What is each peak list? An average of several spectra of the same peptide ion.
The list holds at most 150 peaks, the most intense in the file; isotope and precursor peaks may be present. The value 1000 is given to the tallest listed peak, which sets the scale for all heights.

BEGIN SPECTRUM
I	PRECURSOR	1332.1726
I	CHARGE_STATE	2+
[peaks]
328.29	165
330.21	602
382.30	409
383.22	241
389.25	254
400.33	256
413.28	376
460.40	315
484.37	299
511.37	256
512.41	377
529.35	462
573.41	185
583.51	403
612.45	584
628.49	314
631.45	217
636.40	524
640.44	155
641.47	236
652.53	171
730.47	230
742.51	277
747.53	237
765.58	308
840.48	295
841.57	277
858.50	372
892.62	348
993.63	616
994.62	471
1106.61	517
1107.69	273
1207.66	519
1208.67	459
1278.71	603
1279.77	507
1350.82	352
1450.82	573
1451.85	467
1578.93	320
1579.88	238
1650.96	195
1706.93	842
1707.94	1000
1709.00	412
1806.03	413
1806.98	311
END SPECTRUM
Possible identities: {"MVVAQTVEVGAQTAATLTQQTEQMK": 0.99}
Elemental formula: C111H191N31O40S2; Share of listed intensity explained: 67%; Backbone bonds with an ion: 12 of 24; Residues whose order the peaks leave open: M1-V3, A4-Q5, T6-E8, G10-A11, T13-A14, T21-K25
Matched peaks: y16 13C 1707.94, y16 1706.93, y8 993.63, y11 1278.71, b3 330.21, b6-H2O 612.45, y13 1450.82, y5 636.40, y10 1207.66, y9 1106.61, y11 13C 1279.77, y8 13C 994.62, y13 13C 1451.85, b5 529.35, y10 13C 1208.67, y17 1806.03, b5-NH3 512.41, b8 858.50, y7 892.62, y14 1578.93, y17 13C 1806.98, b8-H2O 840.48, y9 13C 1107.69, b5-H2O 511.37, y3-NH3 389.25, y14 13C 1579.88

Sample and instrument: Sample from Zea mays. Tandem mass spectra were obtained by HCD. Fragment masses are of low resolution, good to about 0.5 m/z.